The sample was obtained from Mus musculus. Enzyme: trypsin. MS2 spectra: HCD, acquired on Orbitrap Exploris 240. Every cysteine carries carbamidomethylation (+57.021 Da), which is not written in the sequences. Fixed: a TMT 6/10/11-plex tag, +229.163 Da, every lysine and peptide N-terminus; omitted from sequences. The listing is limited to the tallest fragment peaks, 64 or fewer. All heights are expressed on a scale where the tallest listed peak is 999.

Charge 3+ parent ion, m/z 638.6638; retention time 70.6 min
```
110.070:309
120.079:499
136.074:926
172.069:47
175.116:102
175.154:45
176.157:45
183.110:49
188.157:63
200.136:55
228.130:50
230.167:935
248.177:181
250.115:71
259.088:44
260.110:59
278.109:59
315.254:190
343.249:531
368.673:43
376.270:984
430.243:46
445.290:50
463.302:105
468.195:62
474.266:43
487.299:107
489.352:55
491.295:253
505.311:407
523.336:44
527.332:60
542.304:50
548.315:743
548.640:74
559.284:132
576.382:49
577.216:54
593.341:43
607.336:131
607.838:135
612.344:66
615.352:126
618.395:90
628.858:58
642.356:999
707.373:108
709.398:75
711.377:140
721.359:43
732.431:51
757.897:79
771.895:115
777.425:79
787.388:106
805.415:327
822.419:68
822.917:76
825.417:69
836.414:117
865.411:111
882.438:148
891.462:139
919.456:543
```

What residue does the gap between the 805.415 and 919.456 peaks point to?
The residue mass of asparagine (N) is 114.043, which matches the gap of 114.041.

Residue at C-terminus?
K, that is, lysine.

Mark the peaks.
376.270 = y(1) +K; 491.295 = y(2) +D; 548.315 = y(3) +G; 711.377 = y(4) +Y; 825.417 = y(5) +N; 882.438 = y(6) +G; 343.249 = b(1) +I; 527.332 = b(3) +PS; 642.356 = b(4) +D; 805.415 = b(5) +Y; 919.456 = b(6) +N; 474.266 = y(2)-NH3; 865.411 = y(6)-NH3; 315.254 = a(1); 777.425 = a(5); 891.462 = a(6); 172.069 = GN internal; 200.136 = NL-CO internal; 228.130 = NL internal; 250.115 = YN-CO internal; 278.109 = YN internal; 577.216 = PSDYN internal; 136.074 = imm(Y); 230.167 = cleaved tag

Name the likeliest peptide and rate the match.
* IPSDYNLGNYGDK | 0.99

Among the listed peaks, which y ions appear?
y1, y2, y3, y4, y5 and y6.

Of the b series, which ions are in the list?
b1, b3, b4, b5 and b6.